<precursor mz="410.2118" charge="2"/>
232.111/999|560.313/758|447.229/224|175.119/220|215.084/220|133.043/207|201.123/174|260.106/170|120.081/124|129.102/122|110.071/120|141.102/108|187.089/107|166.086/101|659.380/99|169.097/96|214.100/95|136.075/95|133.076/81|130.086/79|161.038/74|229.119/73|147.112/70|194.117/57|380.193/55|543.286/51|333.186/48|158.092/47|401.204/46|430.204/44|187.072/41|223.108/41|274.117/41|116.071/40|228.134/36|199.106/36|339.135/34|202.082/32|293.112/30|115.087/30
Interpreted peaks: 175.12 [y1] | 333.19 [y3] | 447.23 [y4] | 560.31 [y5] | 659.38 [y6] | 260.11 [b2] | 158.09 [y1-NH3] | 430.20 [y4-NH3] | 543.29 [y5-NH3] | 133.04 [a1] | 232.11 [a2] | 401.20 [precursor-H2O++] | 202.08 [internal NS] | 228.13 [internal LN]
Shortlist:
* C(cam)VLNSAR (0.99)
Mods: carbamidomethylation on C1
Calculated mass: 818.4069 Da
Precursor error: +2.7 ppm
Share of listed intensity explained: 58%

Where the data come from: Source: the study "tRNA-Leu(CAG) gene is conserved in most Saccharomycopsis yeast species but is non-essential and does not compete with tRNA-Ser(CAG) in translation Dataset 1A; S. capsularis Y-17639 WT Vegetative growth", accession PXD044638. This one is from Saccharomycopsis capsularis. The sample: strain: NRRL Y-17639; genotype: wild type; material: cells; medium: YPD agar; time: vegetative growth, 3 days. Proteins were proteolysed with trypsin. Peptides were fragmented with HCD and the spectra were recorded on Q Exactive.